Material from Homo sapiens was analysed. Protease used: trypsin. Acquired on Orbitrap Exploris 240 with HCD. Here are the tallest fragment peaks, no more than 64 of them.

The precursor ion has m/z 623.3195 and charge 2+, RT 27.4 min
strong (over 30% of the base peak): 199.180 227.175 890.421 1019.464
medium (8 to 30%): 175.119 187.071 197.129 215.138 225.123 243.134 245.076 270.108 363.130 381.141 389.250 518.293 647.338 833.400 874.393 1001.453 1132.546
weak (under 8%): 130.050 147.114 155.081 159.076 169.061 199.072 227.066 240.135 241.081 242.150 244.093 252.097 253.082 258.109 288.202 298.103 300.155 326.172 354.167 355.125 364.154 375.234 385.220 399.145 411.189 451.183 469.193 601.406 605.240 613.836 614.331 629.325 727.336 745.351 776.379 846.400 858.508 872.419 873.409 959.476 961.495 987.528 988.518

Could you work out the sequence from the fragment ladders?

Precursor m/z = 623.3195, charge = 2+, neutral mass = 1244.624 Da.

y series from the C-terminal end, starting value H2O + H+ (19.018):
y1 175.119: +156.101 = R
y2 288.202: +113.083 = L/I
y3 389.250: +101.048 = T
y4 518.293: +129.043 = E
y5 647.338: +129.045 = E
y6 776.379: +129.041 = E
y7 833.400: +57.021 = G
y8 890.421: +57.021 = G
y9 1019.464: +129.043 = E
y10 1132.546: +113.082 = L/I
Spacing between the final y ion and MH+: 113.09 = L/I

Result: LLEGGEEETLR, 1244.625 Da (calculated). Telling L from I takes more than these masses.

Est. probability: 0.99
Annotated peaks: 1019.464 y9, 199.180 a2, 890.421 y8, 227.175 b2, 175.119 y1, 1001.453 y9-18, 197.129 TL-18 internal, 647.338 y5, 833.400 y7, 225.123 LE-18 internal, 1132.546 y10, 518.293 y4, 215.138 TL internal, 243.134 LE internal, 389.250 y3, 187.071 EG internal, 159.076 EG-28 internal, 288.202 y2, 169.061 EG-18 internal, 776.379 y6, 872.419 y8-18, 629.325 y5-18, 300.155 LEG internal, 244.093 EGG internal